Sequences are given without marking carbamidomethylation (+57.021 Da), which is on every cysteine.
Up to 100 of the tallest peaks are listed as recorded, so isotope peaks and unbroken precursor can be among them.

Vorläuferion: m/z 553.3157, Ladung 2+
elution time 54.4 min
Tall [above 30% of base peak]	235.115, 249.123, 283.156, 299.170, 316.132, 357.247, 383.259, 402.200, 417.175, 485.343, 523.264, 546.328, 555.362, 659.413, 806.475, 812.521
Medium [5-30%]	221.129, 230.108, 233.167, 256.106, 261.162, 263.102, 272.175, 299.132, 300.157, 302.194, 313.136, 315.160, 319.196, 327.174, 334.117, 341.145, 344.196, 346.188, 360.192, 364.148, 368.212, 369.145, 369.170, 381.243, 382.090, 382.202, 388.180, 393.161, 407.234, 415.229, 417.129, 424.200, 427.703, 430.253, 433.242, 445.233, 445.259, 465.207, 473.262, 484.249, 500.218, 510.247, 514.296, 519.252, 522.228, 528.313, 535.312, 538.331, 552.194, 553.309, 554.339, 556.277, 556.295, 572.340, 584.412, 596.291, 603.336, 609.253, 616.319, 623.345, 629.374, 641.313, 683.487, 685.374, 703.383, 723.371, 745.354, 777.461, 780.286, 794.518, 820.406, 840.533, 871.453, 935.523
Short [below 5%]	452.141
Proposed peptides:
1. GLEFLLNATK	0.90
Modified residues: none
Molecular formula: C51H84N12O15
Precursor error: -1.0 ppm
Share of listed intensity explained: 13%
Backbone bonds with an ion: 6 of 9
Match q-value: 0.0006
Peptide ends: one end was not made by the enzyme
Residues whose order the peaks leave open: G1-L2, A8-K10
Fragment ions: b3 300.157 | y3 319.196 | y4-H2O 415.229 | y4 433.242 | y5-H2O 528.313 | y5 546.328 | y6 659.413 | y7 806.475 | y8 935.523

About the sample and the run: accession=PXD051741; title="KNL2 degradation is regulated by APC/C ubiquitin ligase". The analysed material came from Arabidopsis thaliana. Cleaved with trypsin. MS/MS acquired on maXis.